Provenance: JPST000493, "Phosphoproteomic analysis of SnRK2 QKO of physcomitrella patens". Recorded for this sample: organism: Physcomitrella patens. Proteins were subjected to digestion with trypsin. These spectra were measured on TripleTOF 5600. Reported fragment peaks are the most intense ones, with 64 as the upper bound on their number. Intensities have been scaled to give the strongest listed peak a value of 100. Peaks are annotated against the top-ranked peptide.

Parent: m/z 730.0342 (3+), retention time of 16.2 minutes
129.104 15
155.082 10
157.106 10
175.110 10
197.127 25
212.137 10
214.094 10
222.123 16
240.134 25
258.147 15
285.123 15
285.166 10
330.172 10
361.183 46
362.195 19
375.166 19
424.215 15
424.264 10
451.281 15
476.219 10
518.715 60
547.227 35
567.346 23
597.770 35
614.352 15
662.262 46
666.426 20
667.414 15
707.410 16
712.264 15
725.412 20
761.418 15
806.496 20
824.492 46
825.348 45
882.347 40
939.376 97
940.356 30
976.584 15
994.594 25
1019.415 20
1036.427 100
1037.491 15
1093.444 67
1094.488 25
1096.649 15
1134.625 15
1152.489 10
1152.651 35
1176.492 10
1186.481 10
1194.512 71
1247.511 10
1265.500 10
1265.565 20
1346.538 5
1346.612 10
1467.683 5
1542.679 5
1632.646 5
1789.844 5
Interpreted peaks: 361.183 (y3), 476.219 (y4), 662.262 (y6), 825.348 (y7), 882.347 (y8), 939.376 (y9), 1036.427 (y10), 518.715 (y10²⁺), 1093.444 (y11), 547.227 (y11²⁺), 1194.512 (y12), 258.147 (b2), 567.346 (b5), 725.412 (b7), 824.492 (b8), 994.594 (b10), 1152.651 (b12), 157.106 (y1-H2O), 1019.415 (y10-NH3), 1176.492 (y12-H2O), 1247.511 (y13-H2O), 1346.612 (y14-H2O), 240.134 (b2-H2O), 707.410 (b7-H2O), 976.584 (b10-H2O), 1134.625 (b12-H2O), 155.082 (int. GP), 197.127 (int. PV), 375.166 (int. PGGY)
ID: EKPVIGTVVATGPGGYGEDGER (0.99)
Mods: none
Calculated monoisotopic mass: 2187.0808 Da
Bonds covered: 13 of 21
Precursor neutral mass: 2187.081 Da